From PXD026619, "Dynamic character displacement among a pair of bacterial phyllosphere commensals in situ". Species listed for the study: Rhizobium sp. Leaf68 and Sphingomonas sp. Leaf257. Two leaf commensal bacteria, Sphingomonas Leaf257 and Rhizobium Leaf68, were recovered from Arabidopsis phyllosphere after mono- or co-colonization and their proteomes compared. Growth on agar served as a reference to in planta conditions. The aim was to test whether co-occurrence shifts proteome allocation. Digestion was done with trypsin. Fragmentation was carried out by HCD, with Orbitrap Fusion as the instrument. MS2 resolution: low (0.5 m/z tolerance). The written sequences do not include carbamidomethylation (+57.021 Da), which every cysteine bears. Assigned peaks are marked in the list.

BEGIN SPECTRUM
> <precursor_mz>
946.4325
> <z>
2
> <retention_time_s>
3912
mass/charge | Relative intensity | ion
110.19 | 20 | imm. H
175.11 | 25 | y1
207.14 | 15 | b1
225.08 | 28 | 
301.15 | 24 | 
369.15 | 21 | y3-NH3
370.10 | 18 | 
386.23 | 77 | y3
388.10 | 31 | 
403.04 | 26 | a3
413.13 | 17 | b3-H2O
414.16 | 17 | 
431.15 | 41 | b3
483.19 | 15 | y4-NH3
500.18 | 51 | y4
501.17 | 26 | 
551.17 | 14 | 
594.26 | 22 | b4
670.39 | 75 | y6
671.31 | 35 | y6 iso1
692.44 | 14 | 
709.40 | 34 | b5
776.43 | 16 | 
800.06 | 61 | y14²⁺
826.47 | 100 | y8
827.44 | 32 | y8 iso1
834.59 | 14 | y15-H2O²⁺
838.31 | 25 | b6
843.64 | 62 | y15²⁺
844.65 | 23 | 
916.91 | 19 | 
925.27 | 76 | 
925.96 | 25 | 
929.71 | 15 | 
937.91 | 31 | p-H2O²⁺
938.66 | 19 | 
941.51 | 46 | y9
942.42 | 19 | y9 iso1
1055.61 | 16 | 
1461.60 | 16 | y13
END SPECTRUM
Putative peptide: (carb)-YSHYDELDGVGINPNR (strong)
Calculated monoisotopic mass: 1890.8497 Da; Share of listed intensity explained: 70%; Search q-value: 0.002; Measured neutral mass: 1890.850 Da; Residues whose order the peaks leave open: G9-V10, G11-I12, P14-N15